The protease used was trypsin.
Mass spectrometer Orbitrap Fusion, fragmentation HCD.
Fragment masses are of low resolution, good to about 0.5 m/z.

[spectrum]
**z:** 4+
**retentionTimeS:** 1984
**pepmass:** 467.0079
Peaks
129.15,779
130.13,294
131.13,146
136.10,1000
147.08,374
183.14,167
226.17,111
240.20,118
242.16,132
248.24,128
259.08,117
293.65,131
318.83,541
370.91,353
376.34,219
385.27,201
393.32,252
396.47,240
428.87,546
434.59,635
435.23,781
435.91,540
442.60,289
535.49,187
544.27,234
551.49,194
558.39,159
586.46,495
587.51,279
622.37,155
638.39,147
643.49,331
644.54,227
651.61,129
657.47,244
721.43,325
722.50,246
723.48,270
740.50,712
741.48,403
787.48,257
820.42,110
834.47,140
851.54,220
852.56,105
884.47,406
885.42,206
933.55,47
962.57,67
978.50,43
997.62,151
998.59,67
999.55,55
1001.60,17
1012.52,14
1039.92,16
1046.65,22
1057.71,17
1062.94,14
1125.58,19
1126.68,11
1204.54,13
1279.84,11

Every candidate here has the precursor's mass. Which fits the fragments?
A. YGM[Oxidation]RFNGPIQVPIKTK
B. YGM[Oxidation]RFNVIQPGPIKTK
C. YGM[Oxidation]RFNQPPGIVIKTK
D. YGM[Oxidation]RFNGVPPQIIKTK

B.

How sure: 99%
Marked peaks:
y1-H2O 129.15
imm. Y 136.10
y1 147.08
y2 248.24
y5++ 293.65
y7++ 370.91
y3 376.34
y8++ 435.23
y5 586.46
y6 643.49
y7-NH3 723.48
y7 740.50
y7 iso1 741.48
b7 884.47
b7 iso1 885.42
b8 997.62
b8 iso1 998.59
b9 1125.58
b9 iso1 1126.68